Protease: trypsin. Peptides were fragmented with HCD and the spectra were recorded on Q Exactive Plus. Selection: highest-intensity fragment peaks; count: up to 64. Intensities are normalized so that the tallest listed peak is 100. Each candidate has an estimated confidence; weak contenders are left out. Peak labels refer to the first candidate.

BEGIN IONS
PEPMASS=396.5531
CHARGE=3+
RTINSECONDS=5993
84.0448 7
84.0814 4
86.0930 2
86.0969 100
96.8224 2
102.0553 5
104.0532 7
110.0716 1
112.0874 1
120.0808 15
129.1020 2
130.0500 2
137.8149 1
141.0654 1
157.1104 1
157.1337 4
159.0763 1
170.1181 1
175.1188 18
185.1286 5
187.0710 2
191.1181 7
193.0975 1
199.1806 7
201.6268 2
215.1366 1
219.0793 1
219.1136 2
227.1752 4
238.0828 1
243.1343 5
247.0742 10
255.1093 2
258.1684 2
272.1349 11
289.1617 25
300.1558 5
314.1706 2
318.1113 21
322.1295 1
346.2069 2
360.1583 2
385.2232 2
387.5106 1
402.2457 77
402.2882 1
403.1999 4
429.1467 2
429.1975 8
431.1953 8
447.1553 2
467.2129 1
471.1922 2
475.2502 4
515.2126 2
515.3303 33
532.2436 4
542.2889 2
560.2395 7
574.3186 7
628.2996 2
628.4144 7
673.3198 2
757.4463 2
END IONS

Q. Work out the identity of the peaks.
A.
mz,ion
84.0448,imm E-H2O
86.0969,imm L/I
102.0553,imm E
104.0532,imm M
112.0874,imm R-NH3
157.1337,internal AL-CO
159.0763,internal DA-CO
175.1188,y1
185.1286,internal AL
187.0710,internal DA
199.1806,internal LL-CO
201.6268,y3++
215.1366,internal LE-CO
219.0793,a2
227.1752,internal LL
243.1343,internal LE
247.0742,b2
258.1684,y4++
272.1349,y2-NH3
289.1617,y2
300.1558,internal DAL
314.1706,internal ALE
318.1113,b3
385.2232,y3-NH3
402.2457,y3
403.1999,a4
429.1975,internal DALE
431.1953,b4
515.3303,y4
532.2436,a5
560.2395,b5
628.4144,y5
673.3198,b6

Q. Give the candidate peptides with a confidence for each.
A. MDALELLINR, probability 99%

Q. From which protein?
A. Putative NAD(P)H nitroreductase YdjA (ydjA, P0ACY2), residues 1 to 10.

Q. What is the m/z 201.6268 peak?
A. The ion y3++ accounts for m/z 201.6268: the last 3 residues (INR), charge 2+.

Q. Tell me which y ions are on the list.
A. y1, y2, y3, y4 and y5.